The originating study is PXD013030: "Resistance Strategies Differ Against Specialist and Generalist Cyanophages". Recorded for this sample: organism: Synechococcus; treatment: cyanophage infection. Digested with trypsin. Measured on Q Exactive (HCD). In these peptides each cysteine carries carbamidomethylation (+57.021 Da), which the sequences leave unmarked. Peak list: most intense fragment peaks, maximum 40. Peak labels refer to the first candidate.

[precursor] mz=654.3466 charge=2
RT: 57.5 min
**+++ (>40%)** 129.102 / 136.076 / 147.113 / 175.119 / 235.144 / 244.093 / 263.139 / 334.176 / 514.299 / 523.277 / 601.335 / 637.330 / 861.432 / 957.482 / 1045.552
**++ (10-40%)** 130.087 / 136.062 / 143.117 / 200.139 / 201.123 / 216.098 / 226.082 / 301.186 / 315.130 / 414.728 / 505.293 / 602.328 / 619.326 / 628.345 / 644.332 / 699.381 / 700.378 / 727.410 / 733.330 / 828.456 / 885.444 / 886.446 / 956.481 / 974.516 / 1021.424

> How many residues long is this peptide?
It has 11 residues.

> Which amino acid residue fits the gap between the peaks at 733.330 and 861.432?
The gap comes to 128.102. The residue that fits is lysine (K), residue mass 128.095.

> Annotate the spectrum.
147.113: y1 +K
733.330: y6
861.432: y7 +K
974.516: y8 +I
1045.552: y9 +A
523.277: y9 2+
263.139: b2 +YV
334.176: b3 +A
129.102: y1-H2O
130.087: y1-NH3
957.482: y8-NH3
235.144: a2
136.076: imm. Y

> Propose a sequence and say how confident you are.
YVAIKEEEAQK, near certain

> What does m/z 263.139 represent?
m/z 263.139 is labelled b2, which refers to the first 2 residues (YV), charge 1+.